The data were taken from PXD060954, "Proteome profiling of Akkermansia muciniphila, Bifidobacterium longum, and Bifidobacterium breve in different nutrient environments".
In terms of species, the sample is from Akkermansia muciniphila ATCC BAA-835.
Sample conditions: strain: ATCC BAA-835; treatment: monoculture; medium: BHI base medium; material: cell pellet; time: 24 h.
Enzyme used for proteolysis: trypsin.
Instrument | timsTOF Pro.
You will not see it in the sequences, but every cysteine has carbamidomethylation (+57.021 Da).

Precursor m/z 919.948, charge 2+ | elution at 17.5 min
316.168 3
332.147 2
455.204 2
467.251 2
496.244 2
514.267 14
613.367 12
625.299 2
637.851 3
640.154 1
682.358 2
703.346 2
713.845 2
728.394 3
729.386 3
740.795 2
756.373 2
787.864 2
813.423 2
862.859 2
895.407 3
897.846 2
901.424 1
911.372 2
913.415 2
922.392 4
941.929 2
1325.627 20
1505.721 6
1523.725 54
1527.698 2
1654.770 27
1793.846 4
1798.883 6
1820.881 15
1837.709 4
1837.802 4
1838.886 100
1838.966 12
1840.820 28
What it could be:
1) AIMPTPAQEGDDPDLIR	probable, 90%
Calculated mass: 1837.8880 Da | Matched intensity: 67% | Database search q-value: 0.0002 | Protein: Glycosyltransferase-like protein (Amuc_1076, B2UR17) | Residues: 38-54 | Observed mass: 1837.881 Da | Residues whose order the peaks leave open: A1-I2, P6-A7, Q8-D11, P13-R17
Identified fragments: 316.168 b3; 514.267 b5; 613.367 y5; 682.358 b7; 713.845 y13²⁺; 728.394 y6; 1325.627 y12; 1505.721 y14-H2O; 1523.725 y14; 1654.770 y15; 1838.886 parent